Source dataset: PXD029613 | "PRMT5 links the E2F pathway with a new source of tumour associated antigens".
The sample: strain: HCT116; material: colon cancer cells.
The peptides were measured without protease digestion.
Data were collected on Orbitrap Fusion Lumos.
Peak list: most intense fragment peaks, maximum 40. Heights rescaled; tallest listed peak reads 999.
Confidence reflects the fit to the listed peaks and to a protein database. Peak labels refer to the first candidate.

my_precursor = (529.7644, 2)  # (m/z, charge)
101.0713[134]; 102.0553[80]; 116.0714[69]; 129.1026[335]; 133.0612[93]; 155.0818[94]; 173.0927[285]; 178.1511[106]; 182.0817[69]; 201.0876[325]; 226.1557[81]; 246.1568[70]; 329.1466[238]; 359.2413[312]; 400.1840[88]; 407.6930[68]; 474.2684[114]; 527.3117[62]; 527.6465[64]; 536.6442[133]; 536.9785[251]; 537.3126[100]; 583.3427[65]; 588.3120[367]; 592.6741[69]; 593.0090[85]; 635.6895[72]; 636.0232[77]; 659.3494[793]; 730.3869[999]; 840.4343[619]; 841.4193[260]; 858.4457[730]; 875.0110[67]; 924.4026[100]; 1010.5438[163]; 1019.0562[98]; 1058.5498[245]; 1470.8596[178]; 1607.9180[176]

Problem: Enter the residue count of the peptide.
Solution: Number of residues: 10.

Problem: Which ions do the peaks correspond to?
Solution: y_2 246.16 | y_3 359.24 | y_4 474.27 | y_5 588.31 | y_6 659.35 | y_7 730.39 | y_8 858.45 | b_2 201.09 | b_3 329.15 | b_4 400.18 | y_8-H2O 840.43 | y_8-NH3 841.42 | a_2 173.09 | immonium Q 101.07 | immonium E 102.06

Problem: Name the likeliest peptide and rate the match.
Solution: {"AEQAANDLRA": 0.99}

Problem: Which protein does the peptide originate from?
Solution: Myosin-14 (MYH14, Q7Z406), residues 1554 to 1563.